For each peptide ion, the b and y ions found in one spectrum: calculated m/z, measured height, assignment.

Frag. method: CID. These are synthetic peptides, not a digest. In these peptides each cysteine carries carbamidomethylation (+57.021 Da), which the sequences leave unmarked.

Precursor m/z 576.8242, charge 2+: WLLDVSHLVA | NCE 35
189.123 [30] = y2
300.171 [160] = b2
413.255 [50] = b3
426.224 [20] = b7++
427.243 [50] = y8++
439.266 [30] = y4
482.766 [180] = b8++
483.785 [60] = y9++
526.298 [80] = y5
528.282 [40] = b4
532.300 [999] = b9++
625.367 [20] = y6
627.350 [60] = b5
714.382 [20] = b6
740.394 [60] = y7
851.441 [20] = b7
853.478 [290] = y8
964.525 [150] = b8
966.562 [10] = y9
1063.594 [40] = b9

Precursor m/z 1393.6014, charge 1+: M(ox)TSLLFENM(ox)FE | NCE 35
442.164 [60] = y3
556.207 [130] = y4
562.291 [140] = b5
685.250 [390] = y5
709.359 [160] = b6
832.318 [899] = y6
838.401 [340] = b7
945.402 [619] = y7
952.444 [330] = b8
1058.486 [360] = y8
1099.480 [799] = b9
1145.518 [450] = y9
1246.548 [999] = b10

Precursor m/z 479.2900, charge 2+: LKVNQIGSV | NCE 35
205.118 [182] = y2
242.186 [431] = b2
262.140 [340] = y3
341.255 [136] = b3
348.724 [23] = b6++
375.224 [545] = y4
420.751 [204] = b8++
422.748 [91] = y8++
455.298 [204] = b4
503.282 [136] = y5
583.356 [613] = b5
617.325 [182] = y6
696.440 [999] = b6
716.394 [681] = y7
753.462 [295] = b7
840.494 [340] = b8
844.489 [45] = y8